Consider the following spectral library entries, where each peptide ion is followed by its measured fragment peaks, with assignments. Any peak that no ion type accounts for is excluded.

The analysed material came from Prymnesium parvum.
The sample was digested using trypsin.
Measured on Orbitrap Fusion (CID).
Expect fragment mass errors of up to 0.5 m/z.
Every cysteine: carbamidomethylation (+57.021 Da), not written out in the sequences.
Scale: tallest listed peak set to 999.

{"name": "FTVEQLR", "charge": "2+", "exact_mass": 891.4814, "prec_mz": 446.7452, "mz": [158.07, 175.14, 221.15, 231.22, 249.07, 288.21, 322.77, 330.19, 416.29, 417.37, 437.74, 477.25, 545.33, 546.25, 605.29, 644.44, 645.38, 718.35, 745.46, 746.35], "intensity": [29, 66, 400, 82, 499, 109, 84, 242, 134, 31, 495, 71, 370, 136, 29, 999, 426, 30, 73, 31], "label": ["y1-NH3+", "y1+", "a2+", "b2-H2O+", "b2+", "y2+", "y5++", "b3-H2O+", "y3+", "y3+ 13C", "prec-H2O++", "b4+", "y4+", "y4+ 13C", "b5+", "y5+", "y5+ 13C", "b6+", "y6+", "y6+ 13C"]}
How sure: 0.99

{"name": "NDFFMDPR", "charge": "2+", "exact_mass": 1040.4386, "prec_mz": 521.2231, "mz": [230.07, 272.21, 349.21, 377.16, 387.17, 496.13, 507.25, 512.41, 655.33, 665.31, 753.24, 770.31, 812.38, 813.20], "intensity": [169, 999, 35, 463, 151, 38, 31, 341, 94, 468, 48, 481, 335, 19], "label": ["b2+", "y2+", "a3+", "b3+", "y3+", "a4+", "b4-NH3+", "prec-H2O++", "b5+", "y5+", "b6-NH3+", "b6+", "y6+", "y6+ 13C"]}
How sure: 0.99

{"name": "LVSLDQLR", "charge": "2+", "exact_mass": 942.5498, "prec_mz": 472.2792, "mz": [175.18, 185.24, 213.16, 288.18, 300.22, 395.31, 413.33, 416.28, 463.30, 531.30, 532.31, 644.40, 645.39, 731.45, 732.45, 769.48, 830.55], "intensity": [42, 321, 390, 41, 41, 51, 24, 72, 256, 95, 31, 71, 29, 999, 408, 22, 24], "label": ["y1+", "a2+", "b2+", "y2+", "b3+", "b4-H2O+", "b4+", "y3+", "prec-H2O++", "y4+", "y4+ 13C", "y5+", "y5+ 13C", "y6+", "y6+ 13C", "b7+", "y7+"]}
How sure: 0.99

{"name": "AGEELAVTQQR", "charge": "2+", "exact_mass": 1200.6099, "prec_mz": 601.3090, "mz": [175.17, 230.10, 258.04, 303.23, 413.20, 431.19, 532.28, 553.17, 571.19, 592.35, 631.35, 702.47, 815.54, 927.58, 1055.53], "intensity": [82, 109, 113, 175, 999, 97, 126, 89, 231, 620, 411, 152, 137, 105, 133], "label": ["y1+", "a3+", "b3+", "y2+", "y3-H2O+", "y3+", "y4+", "b6-H2O+", "b6+", "prec-H2O++", "y5+", "y6+", "y7+", "y8-NH3+", "y9-H2O+"]}
How sure: 0.99

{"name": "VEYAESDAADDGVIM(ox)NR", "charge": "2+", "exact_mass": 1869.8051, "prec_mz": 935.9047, "mz": [364.27, 436.32, 549.22, 550.28, 648.55, 705.41, 803.42, 820.43, 865.46, 917.45, 1006.62, 1051.39, 1223.54, 1279.68, 1322.69], "intensity": [177, 312, 999, 157, 160, 638, 153, 422, 268, 167, 414, 354, 318, 235, 296], "label": ["a3+", "y3+", "y4+", "y4+ 13C", "y5+", "y6+", "y7-NH3+", "y7+", "b8+", "y8-H2O+", "y9+", "b10+", "b12+", "y12+", "b13+"]}
How sure: 0.99

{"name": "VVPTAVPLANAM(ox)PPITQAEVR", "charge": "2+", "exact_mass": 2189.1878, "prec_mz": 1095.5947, "mz": [369.38, 450.36, 468.28, 567.47, 602.49, 703.28, 777.40, 812.49, 848.48, 862.46, 897.61, 913.66, 962.57, 996.51, 1010.63, 1011.57, 1033.45, 1157.60, 1162.52, 1180.65, 1181.45, 1228.55, 1342.60, 1343.78, 1413.69, 1509.80, 1526.77, 1623.90, 1624.74, 1716.89, 1722.87], "intensity": [40, 38, 294, 237, 57, 78, 46, 141, 48, 85, 40, 52, 95, 603, 986, 350, 105, 101, 53, 351, 208, 64, 167, 58, 66, 55, 42, 999, 482, 51, 63], "label": ["a4+", "b5-H2O+", "b5+", "b6+", "y5+", "y6+", "b8+", "y15++", "b9+", "y16++", "y17++", "y8+", "b10+", "y19++", "y9+", "y9+ 13C", "b11+", "y10+", "b12-H2O+", "b12+", "b12+ 13C", "y11+", "y12+", "y12+ 13C", "y13+", "y14-NH3+", "y14+", "y15+", "y15+ 13C", "b17+", "y16+"]}
How sure: 0.99